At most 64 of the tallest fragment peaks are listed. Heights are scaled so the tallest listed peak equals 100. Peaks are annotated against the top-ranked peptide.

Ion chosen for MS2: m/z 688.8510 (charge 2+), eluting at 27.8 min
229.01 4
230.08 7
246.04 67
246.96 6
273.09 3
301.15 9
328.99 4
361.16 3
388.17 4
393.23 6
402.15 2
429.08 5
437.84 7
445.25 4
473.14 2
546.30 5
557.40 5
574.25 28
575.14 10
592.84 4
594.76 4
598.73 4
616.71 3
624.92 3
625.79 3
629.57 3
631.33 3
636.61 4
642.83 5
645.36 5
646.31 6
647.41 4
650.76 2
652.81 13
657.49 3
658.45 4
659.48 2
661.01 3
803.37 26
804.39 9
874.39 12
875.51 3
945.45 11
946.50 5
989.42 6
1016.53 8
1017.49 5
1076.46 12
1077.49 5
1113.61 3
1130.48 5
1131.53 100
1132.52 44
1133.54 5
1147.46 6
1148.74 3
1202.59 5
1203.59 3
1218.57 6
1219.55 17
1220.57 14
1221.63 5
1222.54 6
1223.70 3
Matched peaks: y2-NH3+ = 229.01 | y2+ = 246.04 | a1+ = 273.09 | b1+ = 301.15 | y3+ = 361.16 | b2+ = 388.17 | b3+ = 445.25 | a4+ = 546.30 | b4+ or y6+ = 574.25 | y8+ or b6+ = 803.37 | b7+ = 874.39 | b7+ M+1 = 875.51 | b8+ = 945.45 | b8+ M+1 = 946.50 | y10+ = 989.42 | b9+ = 1016.53 | b9+ M+1 = 1017.49 | y11+ = 1076.46 | y11+ M+1 = 1077.49 | b10+ = 1131.53 | b10+ M+1 = 1132.52 | b11+ = 1202.59 | b11+ M+1 = 1203.59
Ranking:
* (tmt)-ASGETQAAADAR 99%
Elemental formula: C52[13C]4H94N17[15N]O22 | Error: -1.5 ppm | Explained intensity: 63% | Backbone bonds with an ion: 8 of 11 | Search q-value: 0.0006 | Residues the ladder does not order: E4-A7

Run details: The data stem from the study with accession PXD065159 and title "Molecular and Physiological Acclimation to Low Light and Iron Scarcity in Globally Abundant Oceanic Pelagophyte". Source organism: Pelagomonas calceolata. The sample: strain: CCMP1756; material: cells; medium: Aquil synthetic seawater; mixed conditions: iron replete, deplete and resupply at high and low light, day and night, plus pooled reference; fraction: 4. For digestion, trypsin was used. MS/MS on LTQ Orbitrap Velos, fragmentation by CID. Fragments were measured at unit resolution, so match them within 0.5 m/z.